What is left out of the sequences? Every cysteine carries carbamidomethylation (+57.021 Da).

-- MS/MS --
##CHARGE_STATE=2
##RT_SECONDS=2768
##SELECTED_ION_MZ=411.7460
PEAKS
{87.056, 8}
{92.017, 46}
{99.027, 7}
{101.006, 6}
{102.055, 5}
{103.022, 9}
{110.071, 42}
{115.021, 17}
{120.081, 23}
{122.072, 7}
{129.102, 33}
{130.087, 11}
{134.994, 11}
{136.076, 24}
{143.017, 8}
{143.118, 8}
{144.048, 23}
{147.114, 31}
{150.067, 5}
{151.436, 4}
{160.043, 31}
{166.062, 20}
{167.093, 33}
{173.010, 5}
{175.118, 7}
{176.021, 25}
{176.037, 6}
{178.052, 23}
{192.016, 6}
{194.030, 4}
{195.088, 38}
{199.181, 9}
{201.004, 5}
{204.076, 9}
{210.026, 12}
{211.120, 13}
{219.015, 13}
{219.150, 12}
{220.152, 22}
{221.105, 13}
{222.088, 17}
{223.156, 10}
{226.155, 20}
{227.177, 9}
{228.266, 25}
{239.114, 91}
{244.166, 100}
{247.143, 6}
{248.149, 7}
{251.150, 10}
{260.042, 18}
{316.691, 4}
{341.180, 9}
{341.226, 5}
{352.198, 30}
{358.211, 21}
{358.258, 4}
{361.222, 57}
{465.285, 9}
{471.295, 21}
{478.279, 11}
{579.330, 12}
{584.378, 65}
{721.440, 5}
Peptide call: THLLNPK (almost certain)
Calculated monoisotopic mass: 821.4759 Da; Precursor error: +1.8 ppm; Explained intensity: 53%; Cleavages seen: 6 of 6; Neutral mass: 821.477 Da; Order not fixed by the main ion series: none
Annotation:
imm. N	87.056
imm. H	110.071
y1-H2O	129.102
y1-NH3	130.087
y1	147.114
int LL-CO	199.181
a2	211.120
b2-H2O	221.105
int HL-CO	223.156
y2-H2O	226.155
int LL	227.177
b2	239.114
y2	244.166
int HL	251.150
y3-NH3	341.180
b3	352.198
y3	358.211
y6(2+)	361.222
b4	465.285
y4	471.295
int HLLN	478.279
b5	579.330
y5	584.378
y6	721.440

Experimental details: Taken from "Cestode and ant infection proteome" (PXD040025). The material is from Temnothorax nylanderi. The digesting enzyme was trypsin. The peptide ions were fragmented by HCD; the mass spectrometer was Q Exactive HF.